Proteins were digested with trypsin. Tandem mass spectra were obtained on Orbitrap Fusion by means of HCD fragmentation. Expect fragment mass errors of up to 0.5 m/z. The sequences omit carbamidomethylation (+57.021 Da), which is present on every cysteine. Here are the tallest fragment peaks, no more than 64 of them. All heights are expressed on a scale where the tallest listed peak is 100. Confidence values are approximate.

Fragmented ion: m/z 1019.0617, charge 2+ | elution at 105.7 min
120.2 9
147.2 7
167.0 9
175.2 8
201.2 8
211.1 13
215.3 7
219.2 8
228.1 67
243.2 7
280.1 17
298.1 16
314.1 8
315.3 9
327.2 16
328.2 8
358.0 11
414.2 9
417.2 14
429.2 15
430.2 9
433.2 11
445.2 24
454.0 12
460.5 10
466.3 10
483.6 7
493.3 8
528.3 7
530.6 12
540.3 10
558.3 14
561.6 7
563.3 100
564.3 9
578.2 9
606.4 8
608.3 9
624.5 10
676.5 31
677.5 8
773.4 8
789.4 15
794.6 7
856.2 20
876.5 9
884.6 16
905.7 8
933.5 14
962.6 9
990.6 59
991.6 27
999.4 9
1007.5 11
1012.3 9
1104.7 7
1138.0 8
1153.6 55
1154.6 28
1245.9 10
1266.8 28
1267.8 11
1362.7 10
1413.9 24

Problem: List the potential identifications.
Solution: LNVPSIFIYGGSILPGSFR (prob. 99%)

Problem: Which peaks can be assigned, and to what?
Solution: 563.3: y5, 228.1: b2, 990.6: y10, 1153.6: y11, 676.5: y6, 1154.6: y11 13C, 1266.8: y12, 991.6: y10 13C, 1413.9: y13, 856.2: y16^2, 327.2: b3, 884.6: b8, 789.4: y7, 933.5: y9, 211.1: b2-NH3, 1267.8: y12 13C, 466.3: y4, 624.5: b6, 962.6: y18^2, 564.3: y5 13C, 876.5: y8, 120.2: imm. F, 606.4: b6-H2O, 905.7: y17^2, 493.3: b5-H2O, 175.2: y1, 677.5: y6 13C, 1104.7: b10

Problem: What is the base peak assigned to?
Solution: m/z 563.3, ion y5, the last 5 residues (PGSFR), charge 1+.

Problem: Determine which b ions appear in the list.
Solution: b2, b3, b6, b8 and b10.